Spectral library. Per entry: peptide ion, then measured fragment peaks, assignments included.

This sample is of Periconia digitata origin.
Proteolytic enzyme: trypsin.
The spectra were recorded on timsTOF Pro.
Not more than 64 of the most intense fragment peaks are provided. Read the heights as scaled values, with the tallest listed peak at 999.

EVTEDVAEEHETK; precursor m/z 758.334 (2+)
{1517.670, 94}|{1515.668, 999} [precursor]|{1497.658, 209}|{1386.632, 12} [y12]|{1287.568, 177} [y11]|
{1188.521, 15}|{1186.523, 34} [y10]|{1057.474, 57} [y9]|{942.451, 32} [y8]|{873.375, 10} [b8]|
{843.380, 92} [y7]|{772.342, 31} [y6]|{740.328, 17}|{673.291, 13} [b6]|{574.231, 22} [b5]|
{556.221, 11} [b5-H2O]|{514.261, 16} [y4]
Estimated probability: 99%

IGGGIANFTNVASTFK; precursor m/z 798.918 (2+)
{1596.824, 999} [precursor]|{1596.020, 11}|{1579.801, 86}|{1560.808, 10}|{1533.789, 11}|
{1485.738, 25}|{1483.784, 42}|{1425.723, 41}|{1199.599, 168} [y11]|{1182.596, 10} [y11-NH3]|
{1130.575, 20}|{1128.556, 117} [y10]|{1014.522, 108} [y9]|{867.449, 181} [y8]|{831.441, 15} [b9]|
{789.905, 18} [precursor-H2O^2+]|{766.400, 47} [y7]|{730.383, 41} [b8]|{714.866, 14}|{685.363, 17} [y13^2+]|
{652.353, 15} [y6]|{647.318, 10}|{630.286, 12}|{617.298, 22}|{583.309, 18} [b7]|
{566.285, 42} [b7-NH3]|{556.287, 19}|{553.289, 45} [y5]|{538.298, 23}|{482.256, 19} [y4]|
{469.280, 27} [b6]|{453.202, 10}|{424.247, 11}|{398.233, 26} [b5]|{395.223, 27} [y3]|
{370.238, 20}|{356.188, 15} [internal GIAN]|{285.153, 11} [b4]|{257.158, 14} [a4]
Estimated probability: 99%

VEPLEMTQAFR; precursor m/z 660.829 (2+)
{1320.636, 138}|{1305.612, 54}|{1279.595, 119}|{1261.578, 11}|{1221.584, 22} [y10]|
{1200.568, 12}|{1155.573, 12}|{1094.549, 10}|{1092.546, 999} [y9]|{1075.521, 11} [y9-NH3]|
{995.481, 63} [y8]|{929.518, 12}|{882.408, 194} [y7]|{864.387, 13}|{753.369, 116} [y6]|
{700.347, 10}|{622.326, 55} [y5]|{602.293, 10} [y10-H2O^2+]|{582.256, 11}|{547.275, 60}|
{537.773, 22} [y9-H2O^2+]|{521.279, 24} [y4]|{509.142, 11}|{444.223, 11}|{340.180, 17}
Estimated probability: 99%

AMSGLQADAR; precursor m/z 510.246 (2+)
{1018.524, 598}|{1018.345, 35}|{948.445, 55} [y9]|{921.393, 12}|{890.433, 492}|
{873.404, 11}|{845.411, 15}|{827.391, 25}|{817.412, 999} [y8]|{804.388, 49}|
{803.379, 12}|{800.390, 43} [y8-NH3]|{799.397, 24} [y8-H2O]|{793.379, 95}|{789.400, 28}|
{786.366, 36}|{775.350, 11}|{748.367, 15}|{747.416, 11}|{745.421, 13}|
{732.387, 26}|{730.379, 327} [y7]|{716.317, 18}|{713.309, 18}|{679.340, 32}|
{673.358, 104} [y6]|{667.338, 14}|{662.310, 12}|{659.318, 17} [b7]|{654.033, 12}|
{570.258, 11} [b6-H2O]|{564.318, 24}|{560.273, 372} [y5]|{543.250, 82} [y5-NH3]|{526.210, 16}|
{506.266, 24}|{501.251, 76} [precursor-H2O^2+]|{500.776, 27}|{474.732, 10} [y9^2+]|{446.219, 30}|
{445.714, 20}|{441.199, 17}|{432.215, 77} [y4]|{429.246, 12}|{424.215, 13}|
{347.134, 16} [b4]|{337.176, 27} [y6^2+]|{290.112, 12} [b3]|{246.155, 36} [y2]
Estimated probability: 99%